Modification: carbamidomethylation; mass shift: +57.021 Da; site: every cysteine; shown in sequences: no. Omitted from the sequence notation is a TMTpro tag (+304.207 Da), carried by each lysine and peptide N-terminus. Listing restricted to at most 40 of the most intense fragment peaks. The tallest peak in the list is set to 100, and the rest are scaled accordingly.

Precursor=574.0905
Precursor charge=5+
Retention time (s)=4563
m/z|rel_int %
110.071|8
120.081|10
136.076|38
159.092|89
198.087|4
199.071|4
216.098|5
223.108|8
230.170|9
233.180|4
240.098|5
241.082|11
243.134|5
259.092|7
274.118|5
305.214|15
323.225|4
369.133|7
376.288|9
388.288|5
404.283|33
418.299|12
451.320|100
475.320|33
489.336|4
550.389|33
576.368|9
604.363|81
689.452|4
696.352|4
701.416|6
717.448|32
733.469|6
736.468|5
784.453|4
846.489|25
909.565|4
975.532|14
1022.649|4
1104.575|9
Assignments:
mz,ion
136.076,Y immonium
159.092,W immonium
198.087,internal QS-H2O
216.098,internal QS
241.082,internal EE-H2O
243.134,internal EL
259.092,internal EE
305.214,whole tag
376.288,a1
404.283,b1
451.320,y1
475.320,b2
550.389,y2
576.368,a3
604.363,b3
689.452,a4
717.448,b4
736.468,y3
846.489,b5
975.532,b6
1104.575,b7
ID: VAELEEEQSQGSSSYSDWVK
Estimated probability: 0.99
Formula: C112[13C]14H194N26[15N]4O45 | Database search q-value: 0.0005

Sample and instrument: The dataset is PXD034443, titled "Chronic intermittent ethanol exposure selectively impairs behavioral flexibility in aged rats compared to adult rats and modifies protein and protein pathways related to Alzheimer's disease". Sample origin: Rattus norvegicus. Enzyme used for proteolysis: trypsin. MS used: Q Exactive HF.